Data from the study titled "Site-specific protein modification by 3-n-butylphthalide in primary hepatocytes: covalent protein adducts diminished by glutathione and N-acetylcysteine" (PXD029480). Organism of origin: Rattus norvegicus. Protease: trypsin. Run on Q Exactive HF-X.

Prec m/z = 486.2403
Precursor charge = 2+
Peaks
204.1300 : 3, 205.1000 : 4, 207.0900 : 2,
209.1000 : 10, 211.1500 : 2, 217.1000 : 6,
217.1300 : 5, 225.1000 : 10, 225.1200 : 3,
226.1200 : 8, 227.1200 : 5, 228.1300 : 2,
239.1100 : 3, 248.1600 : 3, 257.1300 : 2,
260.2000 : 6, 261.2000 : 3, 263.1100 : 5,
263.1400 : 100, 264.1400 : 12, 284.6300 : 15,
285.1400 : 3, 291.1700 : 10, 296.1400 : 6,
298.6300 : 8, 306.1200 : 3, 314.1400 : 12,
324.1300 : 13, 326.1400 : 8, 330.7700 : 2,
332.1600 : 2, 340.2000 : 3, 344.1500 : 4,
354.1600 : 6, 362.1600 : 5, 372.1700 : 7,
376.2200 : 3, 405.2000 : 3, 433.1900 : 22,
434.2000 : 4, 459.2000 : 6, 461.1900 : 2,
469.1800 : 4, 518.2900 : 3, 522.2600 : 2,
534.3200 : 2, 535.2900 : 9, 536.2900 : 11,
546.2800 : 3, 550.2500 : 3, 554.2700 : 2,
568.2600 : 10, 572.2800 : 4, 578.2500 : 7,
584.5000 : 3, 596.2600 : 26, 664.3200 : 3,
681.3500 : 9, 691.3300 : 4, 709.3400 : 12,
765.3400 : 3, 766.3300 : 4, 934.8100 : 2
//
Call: HSHAYLPF - good, 95%
PTMs: none | Monoisotopic mass: 970.4661 Da | Precursor mass error: -0.1 ppm | Share of listed intensity explained: 51% | Backbone bonds with an ion: 5 of 7 | Specificity: one end was not made by the enzyme
Fragment annotation: 207.09 -> b2-H2O, 217.10 -> b4++, 225.10 -> b2, 263.14 -> y2, 298.63 -> b5++, 344.15 -> b3-H2O, 362.16 -> b3, 376.22 -> y3, 405.20 -> a4, 433.19 -> b4, 459.20 -> int. SHAY, 568.26 -> a5, 578.25 -> b5-H2O, 596.26 -> b5, 681.35 -> a6, 691.33 -> b6-H2O, 709.34 -> b6